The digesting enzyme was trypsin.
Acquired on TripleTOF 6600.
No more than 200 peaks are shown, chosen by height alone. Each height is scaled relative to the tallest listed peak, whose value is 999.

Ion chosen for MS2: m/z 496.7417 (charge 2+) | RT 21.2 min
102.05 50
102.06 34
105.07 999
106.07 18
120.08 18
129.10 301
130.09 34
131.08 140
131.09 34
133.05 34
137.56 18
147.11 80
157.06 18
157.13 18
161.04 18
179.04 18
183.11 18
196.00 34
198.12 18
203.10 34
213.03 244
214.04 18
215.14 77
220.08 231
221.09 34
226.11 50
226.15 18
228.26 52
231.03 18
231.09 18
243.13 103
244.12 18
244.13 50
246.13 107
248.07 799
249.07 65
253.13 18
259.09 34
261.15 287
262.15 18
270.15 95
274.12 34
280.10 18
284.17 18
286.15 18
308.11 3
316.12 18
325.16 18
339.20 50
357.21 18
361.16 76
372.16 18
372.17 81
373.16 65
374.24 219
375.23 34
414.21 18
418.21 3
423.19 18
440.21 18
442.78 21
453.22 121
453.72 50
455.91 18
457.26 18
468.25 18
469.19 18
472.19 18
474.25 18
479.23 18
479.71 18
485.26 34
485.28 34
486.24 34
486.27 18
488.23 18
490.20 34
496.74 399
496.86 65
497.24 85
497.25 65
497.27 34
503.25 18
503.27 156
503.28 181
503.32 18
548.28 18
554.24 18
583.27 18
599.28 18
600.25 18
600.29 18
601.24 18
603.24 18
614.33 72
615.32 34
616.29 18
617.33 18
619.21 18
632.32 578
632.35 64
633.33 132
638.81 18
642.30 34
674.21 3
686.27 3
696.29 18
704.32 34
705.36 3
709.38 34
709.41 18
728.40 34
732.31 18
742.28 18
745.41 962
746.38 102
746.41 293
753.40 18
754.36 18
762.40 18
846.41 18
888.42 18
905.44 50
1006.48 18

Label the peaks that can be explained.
[(102.05, "immonium E"), (129.10, "y1-H2O"), (133.05, "immonium C(cam)"), (215.14, "IE-CO internal"), (220.08, "a2"), (231.09, "EE-CO internal"), (243.13, "IE internal"), (246.13, "C[+57.0215]I-CO internal"), (248.07, "b2"), (249.07, "b2 isotope"), (259.09, "EE internal"), (261.15, "y2"), (262.15, "y2 isotope"), (274.12, "C[+57.0215]I internal"), (357.21, "y3-NH3"), (361.16, "b3"), (372.17, "IEE internal"), (374.24, "y3"), (453.22, "y7^2"), (453.72, "y7^2 isotope"), (485.26, "y4-H2O"), (486.27, "y4-H2O isotope"), (490.20, "b4"), (496.74, "parent^2"), (497.24, "parent^2 isotope"), (503.28, "y4"), (632.32, "y5"), (633.33, "y5 isotope"), (745.41, "y6"), (746.41, "y6 isotope"), (905.44, "y7")]

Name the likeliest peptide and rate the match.
SC[+57.0215]IEELNK, 0.99

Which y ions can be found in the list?
y2, y3, y4, y5, y6 and y7.

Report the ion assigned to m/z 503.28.
m/z 503.28 is assigned as y4, that is, the last 4 residues (ELNK), charge 1+.